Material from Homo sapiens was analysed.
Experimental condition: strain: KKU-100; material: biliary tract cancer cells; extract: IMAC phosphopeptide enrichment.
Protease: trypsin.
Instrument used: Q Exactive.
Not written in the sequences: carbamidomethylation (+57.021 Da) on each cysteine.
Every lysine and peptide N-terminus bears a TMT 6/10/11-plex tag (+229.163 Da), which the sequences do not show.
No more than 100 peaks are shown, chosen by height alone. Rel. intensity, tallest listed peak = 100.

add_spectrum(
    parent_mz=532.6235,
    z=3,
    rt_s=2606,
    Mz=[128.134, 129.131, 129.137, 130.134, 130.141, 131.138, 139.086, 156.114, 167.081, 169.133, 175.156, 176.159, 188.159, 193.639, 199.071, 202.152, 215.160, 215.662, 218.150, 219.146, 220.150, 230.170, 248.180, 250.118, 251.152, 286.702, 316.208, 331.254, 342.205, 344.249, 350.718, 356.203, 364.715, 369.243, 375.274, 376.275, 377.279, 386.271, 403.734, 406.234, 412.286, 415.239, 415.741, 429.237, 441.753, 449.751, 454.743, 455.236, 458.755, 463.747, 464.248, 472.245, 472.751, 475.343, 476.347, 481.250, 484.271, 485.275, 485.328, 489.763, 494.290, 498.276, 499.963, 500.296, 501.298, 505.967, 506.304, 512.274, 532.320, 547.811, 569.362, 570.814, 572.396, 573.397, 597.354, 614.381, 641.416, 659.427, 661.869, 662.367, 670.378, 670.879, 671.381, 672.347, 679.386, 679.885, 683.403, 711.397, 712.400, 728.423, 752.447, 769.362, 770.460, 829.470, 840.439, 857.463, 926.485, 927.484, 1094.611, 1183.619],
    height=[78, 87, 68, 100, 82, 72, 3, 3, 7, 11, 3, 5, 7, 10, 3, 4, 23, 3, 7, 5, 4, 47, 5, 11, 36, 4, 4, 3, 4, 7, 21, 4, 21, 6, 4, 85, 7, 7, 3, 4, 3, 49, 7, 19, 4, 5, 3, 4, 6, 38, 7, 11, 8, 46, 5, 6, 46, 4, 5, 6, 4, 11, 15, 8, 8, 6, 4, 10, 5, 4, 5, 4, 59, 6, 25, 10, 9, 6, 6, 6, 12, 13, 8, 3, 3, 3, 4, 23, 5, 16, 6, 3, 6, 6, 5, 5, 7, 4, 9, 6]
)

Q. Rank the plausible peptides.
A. RDLNES(+79.97)PVK
Chance of being right: 0.99

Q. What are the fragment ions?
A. 376.28 (y1); 475.34 (y2); 572.40 (y3); 286.70 (y3(2+)); 386.27 (b1); 193.64 (b1(2+)); 251.15 (b2(2+)); 614.38 (b3); 728.42 (b4); 364.72 (b4(2+)); 857.46 (b5); 429.24 (b5(2+)); 641.42 (y4-H3PO4); 770.46 (y5-H3PO4); 484.27 (b2-NH3); 597.35 (b3-NH3); 711.40 (b4-NH3); 356.20 (b4-NH3(2+)); 840.44 (b5-NH3); 926.49 (b6-H3PO4); 463.75 (b6-H3PO4(2+)); 512.27 (b7-H3PO4(2+)); 829.47 (a5); 499.96 (precursor-H3PO4(3+)); 230.17 (whole tag); 128.13 (reporter); 129.13 (reporter); 129.14 (reporter); 130.13 (reporter); 130.14 (reporter); 131.14 (reporter); 377.28 (y1 iso1); 464.25 (b6-H3PO4(2+) iso1); 476.35 (y2 iso1); 485.28 (b2-NH3 iso1); 500.30 (precursor-H3PO4(3+) iso1); 573.40 (y3 iso1); 712.40 (b4-NH3 iso1); 927.48 (b6-H3PO4 iso1)